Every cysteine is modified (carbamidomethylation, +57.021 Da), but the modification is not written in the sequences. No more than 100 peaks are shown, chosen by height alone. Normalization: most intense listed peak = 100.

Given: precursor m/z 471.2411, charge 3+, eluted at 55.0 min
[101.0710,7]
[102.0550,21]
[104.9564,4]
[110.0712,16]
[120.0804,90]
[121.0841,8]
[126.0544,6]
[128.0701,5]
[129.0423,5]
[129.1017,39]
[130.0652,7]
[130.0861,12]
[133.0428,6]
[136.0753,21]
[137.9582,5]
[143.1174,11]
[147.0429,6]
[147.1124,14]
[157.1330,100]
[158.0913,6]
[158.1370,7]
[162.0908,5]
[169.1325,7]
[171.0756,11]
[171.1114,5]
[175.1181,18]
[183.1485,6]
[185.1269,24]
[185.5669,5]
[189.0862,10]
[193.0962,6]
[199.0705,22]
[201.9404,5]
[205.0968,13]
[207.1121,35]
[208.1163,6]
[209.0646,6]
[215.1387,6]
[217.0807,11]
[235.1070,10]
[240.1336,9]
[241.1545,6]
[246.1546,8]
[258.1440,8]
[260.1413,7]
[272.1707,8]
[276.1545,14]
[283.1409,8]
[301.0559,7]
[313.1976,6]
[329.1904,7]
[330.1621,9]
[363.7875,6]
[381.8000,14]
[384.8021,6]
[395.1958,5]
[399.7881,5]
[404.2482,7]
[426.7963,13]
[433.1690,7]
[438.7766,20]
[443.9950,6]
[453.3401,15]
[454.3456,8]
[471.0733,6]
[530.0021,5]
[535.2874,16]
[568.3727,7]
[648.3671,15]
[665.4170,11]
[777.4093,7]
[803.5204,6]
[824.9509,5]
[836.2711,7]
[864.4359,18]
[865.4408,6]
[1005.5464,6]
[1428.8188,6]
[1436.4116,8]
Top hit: ALESFSEIMKEK
Reliability: almost certain
Mods: none
Elemental formula: C62H102N14O21S
Theoretical neutral mass: 1410.7065 Da
Explained intensity: 45%
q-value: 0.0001
Protein: Uncharacterized protein (NITMOv2_2220, A0A0K2GCF0)
Taxon: Nitrospira moscoviensis
Precursor neutral mass: 1410.701 Da
Stretches of unproven order: A1-L2, E3-F5
Marked peaks:
* 102.0550 = E immonium
* 120.0804 = F immonium
* 121.0841 = F immonium+i
* 129.1017 = y1-H2O
* 130.0652 = y2-NH3^2
* 130.0861 = y1-NH3
* 147.1124 = y1
* 157.1330 = a2
* 158.1370 = a2+i
* 185.1269 = b2
* 258.1440 = y2-H2O
* 276.1545 = y2
* 330.1621 = int LES
* 404.2482 = y3
* 535.2874 = y4
* 648.3671 = y5
* 777.4093 = y6
* 864.4359 = y7
* 865.4408 = y7+i

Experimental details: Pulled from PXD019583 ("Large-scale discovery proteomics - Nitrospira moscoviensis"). The sample derives from Nitrospira moscoviensis. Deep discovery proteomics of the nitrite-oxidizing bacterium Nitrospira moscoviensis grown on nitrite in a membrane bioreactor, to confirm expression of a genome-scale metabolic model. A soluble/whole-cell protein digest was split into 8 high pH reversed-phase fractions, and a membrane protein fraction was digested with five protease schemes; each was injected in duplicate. Recorded for this sample: run type: fraction series; strain: M-1; genome: NZ_CP011801.1; material: cells; medium: NOB mineral salts medium with nitrite; setting: membrane bioreactor, steady state; extract: soluble protein fraction, high pH reversed-phase fractionated; fraction: high pH fraction 4. Proteins were cut into peptides with trypsin. Tandem mass spectra were obtained on Q Exactive.